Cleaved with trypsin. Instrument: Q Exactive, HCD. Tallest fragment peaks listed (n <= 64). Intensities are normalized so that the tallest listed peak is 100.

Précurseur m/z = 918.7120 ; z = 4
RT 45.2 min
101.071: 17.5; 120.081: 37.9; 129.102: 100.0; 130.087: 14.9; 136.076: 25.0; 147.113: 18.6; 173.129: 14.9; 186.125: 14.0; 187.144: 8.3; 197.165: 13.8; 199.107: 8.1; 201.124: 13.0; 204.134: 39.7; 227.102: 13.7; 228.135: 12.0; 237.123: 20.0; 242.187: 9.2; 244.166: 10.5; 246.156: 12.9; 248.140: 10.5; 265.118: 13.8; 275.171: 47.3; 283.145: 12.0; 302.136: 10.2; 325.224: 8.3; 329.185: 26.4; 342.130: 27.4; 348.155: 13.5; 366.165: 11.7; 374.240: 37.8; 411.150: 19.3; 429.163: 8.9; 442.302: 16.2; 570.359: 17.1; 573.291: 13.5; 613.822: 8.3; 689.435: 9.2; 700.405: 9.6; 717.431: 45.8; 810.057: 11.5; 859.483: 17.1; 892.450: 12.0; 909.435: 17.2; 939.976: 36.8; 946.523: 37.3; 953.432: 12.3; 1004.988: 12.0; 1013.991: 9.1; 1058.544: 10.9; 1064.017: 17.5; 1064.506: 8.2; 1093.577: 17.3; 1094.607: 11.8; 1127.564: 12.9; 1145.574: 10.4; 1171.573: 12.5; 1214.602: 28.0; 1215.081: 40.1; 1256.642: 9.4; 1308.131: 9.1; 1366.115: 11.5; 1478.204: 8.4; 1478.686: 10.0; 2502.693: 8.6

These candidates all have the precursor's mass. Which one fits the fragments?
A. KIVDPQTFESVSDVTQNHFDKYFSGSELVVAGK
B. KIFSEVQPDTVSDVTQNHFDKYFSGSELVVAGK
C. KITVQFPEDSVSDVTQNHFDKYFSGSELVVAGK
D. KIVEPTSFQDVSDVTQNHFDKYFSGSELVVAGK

Best fit: C

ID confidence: 99%
Fragment assignments: 101.071 = imm. Q; 120.081 = imm. F; 129.102 = y1-H2O; 130.087 = y1-NH3; 136.076 = imm. Y; 147.113 = y1; 173.129 = internal-TV-CO; 186.125 = y2-H2O; 199.107 = internal-PE-CO; 201.124 = internal-TV; 204.134 = y2; 227.102 = internal-PE; 228.135 = internal-VQ; 242.187 = b2; 275.171 = y3; 302.136 = internal-DSV; 325.224 = b3-H2O; 342.130 = internal-PED; 374.240 = y4; 429.163 = internal-PEDS; 442.302 = b4; 570.359 = b5; 573.291 = b10^2+; 613.822 = b11-H2O^2+; 689.435 = a6; 700.405 = b6-NH3; 717.431 = b6; 810.057 = y22^3+; 859.483 = y9; 892.450 = y16^2+; 909.435 = b23^3+; 946.523 = y10; 1004.988 = b18-NH3^2+; 1058.544 = b9; 1064.017 = y19^2+; 1093.577 = y11; 1127.564 = b10-H2O; 1145.574 = b10; 1214.602 = y22^2+; 1256.642 = y12; 1478.204 = y27^2+